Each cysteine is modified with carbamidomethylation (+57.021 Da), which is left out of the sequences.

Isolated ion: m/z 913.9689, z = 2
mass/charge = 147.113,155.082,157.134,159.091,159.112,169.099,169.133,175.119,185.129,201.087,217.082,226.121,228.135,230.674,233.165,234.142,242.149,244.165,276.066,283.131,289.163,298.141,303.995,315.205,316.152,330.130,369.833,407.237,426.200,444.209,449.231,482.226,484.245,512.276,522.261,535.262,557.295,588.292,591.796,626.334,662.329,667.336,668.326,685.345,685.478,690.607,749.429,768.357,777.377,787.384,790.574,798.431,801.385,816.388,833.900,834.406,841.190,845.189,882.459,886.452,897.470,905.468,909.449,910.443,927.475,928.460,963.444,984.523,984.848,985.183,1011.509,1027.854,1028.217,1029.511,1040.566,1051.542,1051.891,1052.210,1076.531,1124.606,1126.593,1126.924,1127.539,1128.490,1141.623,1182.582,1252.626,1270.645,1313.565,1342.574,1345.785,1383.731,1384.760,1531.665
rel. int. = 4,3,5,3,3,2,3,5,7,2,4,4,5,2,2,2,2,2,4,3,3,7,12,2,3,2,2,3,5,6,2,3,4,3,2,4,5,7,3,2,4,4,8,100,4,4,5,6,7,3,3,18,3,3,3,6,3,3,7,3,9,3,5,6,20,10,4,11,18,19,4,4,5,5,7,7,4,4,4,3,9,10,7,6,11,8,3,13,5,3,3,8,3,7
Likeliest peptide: DTVQLETLELPPGCVR (secure, 99%)
Molecular formula: C78H131N21O27S | Monoisotopic mass: 1825.9244 Da | Matched intensity: 43% | Bond coverage: 10 of 15 | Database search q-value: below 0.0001 | Protein: Peptidyl-prolyl cis-trans isomerase FKBP10 (FKBP10, Q2HJ89) | Protein's organism: Bos taurus | Stretches of unproven order: D1-T2, E6-T7, P12-V15
Fragment assignments:
155.08: PG internal
175.12: y1
217.08: b2
228.14: VQ internal
242.15: QL internal
298.14: b3-H2O
316.15: b3
426.20: b4-H2O
444.21: b4
557.30: b5
588.29: y5
668.33: b6-H2O
685.35: y6
787.38: b7
798.43: y7
882.46: b8-H2O
905.47: precursor-NH3 2+
910.44: y8-NH3
927.48: y8
1011.51: b9-H2O
1029.51: b9
1040.57: y9
1252.63: y11-H2O
1270.65: y11
1383.73: y12

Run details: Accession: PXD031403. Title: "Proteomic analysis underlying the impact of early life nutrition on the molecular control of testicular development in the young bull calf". The sample material stems from Bos taurus. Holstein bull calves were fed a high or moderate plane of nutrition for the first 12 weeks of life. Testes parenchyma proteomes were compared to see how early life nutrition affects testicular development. Sample conditions: material: testes parenchyma. The proteins had been digested by trypsin. MS2 spectra: HCD, acquired on Q Exactive.